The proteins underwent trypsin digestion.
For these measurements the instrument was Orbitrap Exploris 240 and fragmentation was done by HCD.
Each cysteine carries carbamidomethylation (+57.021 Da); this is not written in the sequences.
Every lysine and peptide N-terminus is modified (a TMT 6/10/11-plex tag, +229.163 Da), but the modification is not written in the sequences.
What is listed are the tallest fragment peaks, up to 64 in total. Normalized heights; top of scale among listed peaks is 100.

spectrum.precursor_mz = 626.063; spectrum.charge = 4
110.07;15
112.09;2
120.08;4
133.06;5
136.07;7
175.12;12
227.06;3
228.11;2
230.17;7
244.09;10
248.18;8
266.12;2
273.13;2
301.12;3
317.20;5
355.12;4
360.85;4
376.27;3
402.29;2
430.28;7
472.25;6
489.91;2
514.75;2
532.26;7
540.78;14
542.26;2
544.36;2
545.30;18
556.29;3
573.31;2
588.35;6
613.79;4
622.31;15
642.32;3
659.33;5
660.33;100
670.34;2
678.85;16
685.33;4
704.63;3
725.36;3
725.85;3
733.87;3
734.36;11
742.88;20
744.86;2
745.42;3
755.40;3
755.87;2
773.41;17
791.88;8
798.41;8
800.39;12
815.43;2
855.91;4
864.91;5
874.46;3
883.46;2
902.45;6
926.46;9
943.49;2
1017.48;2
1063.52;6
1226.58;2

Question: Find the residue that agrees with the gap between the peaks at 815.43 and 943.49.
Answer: The residue mass of glutamine (Q) is 128.06, which matches the gap of 128.06.

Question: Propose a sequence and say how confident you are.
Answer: SIDDLEDQLYHQLEQNRR (confidence 99%)

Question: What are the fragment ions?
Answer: y1 at 175.12, y4 at 573.31, y6 at 815.43, y7 at 943.49, y7^2 at 472.25, y8^2 at 540.78, y8^3 at 360.85, y9^2 at 622.31, y10^2 at 678.85, y11^2 at 742.88, y12^2 at 800.39, y13^2 at 864.91, b1 at 317.20, b2 at 430.28, b3 at 545.30, b4 at 660.33, b5 at 773.41, b6 at 902.45, b7 at 1017.48, y4-NH3 at 556.29, y5-NH3 at 685.33, y6-NH3 at 798.41, y7-NH3 at 926.46, y8-NH3 at 1063.52, y8-NH3^2 at 532.26, y9-NH3 at 1226.58, y9-NH3^2 at 613.79, y10-NH3^2 at 670.34, y11-H2O^2 at 733.87, y11-NH3^2 at 734.36, y12-NH3^2 at 791.88, y13-H2O^2 at 855.91, b4-H2O at 642.32, b5-H2O at 755.40, a2 at 402.29, a5 at 745.42, a6 at 874.46, internal DQ at 244.09, internal HQ at 266.12, internal YH-CO at 273.13, internal YH at 301.12, internal QLYH at 542.26, H immonium at 110.07, R-NH3 immonium at 112.09, Y immonium at 136.07, cleaved tag at 230.17

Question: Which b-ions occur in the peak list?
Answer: b1, b2, b3, b4, b5, b6 and b7.

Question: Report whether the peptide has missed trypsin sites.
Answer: 1: after R17.